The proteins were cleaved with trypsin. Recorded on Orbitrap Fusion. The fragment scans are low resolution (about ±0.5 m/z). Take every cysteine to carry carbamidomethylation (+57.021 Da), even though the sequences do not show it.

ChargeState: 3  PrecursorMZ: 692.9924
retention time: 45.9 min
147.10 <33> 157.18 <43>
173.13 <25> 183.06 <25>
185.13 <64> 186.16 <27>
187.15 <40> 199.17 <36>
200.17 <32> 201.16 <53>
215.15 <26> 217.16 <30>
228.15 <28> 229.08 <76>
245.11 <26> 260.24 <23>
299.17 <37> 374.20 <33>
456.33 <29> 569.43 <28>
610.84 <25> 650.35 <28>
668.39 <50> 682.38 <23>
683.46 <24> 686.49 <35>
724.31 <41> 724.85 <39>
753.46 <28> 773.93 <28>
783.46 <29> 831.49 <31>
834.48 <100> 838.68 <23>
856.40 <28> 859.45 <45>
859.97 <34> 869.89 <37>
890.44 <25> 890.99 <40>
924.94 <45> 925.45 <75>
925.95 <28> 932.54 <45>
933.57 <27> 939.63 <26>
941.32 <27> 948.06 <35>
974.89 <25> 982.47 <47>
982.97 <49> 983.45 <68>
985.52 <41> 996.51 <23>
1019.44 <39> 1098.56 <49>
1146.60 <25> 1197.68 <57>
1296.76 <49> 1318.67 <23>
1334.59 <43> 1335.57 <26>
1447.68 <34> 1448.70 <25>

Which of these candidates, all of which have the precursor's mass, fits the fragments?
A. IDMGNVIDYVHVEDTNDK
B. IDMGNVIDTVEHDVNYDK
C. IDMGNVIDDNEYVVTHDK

It's B: IDMGNVIDTVEHDVNYDK. Compare the matched b and y ions: 9 for A, 12 for B and 10 for C.

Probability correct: 99%
Identified fragments: 229.08: b2; 201.16: a2; 982.47: y17^2; 859.45: y15^2; 924.94: y16^2; 1334.59: y11; 724.31: y12^2; 1019.44: y8; 1447.68: y12; 147.10: y1; 773.93: y13^2; 753.46: y6; 1335.57: y11 13C; 245.11: y2-NH3; 1448.70: y12 13C; 890.44: y7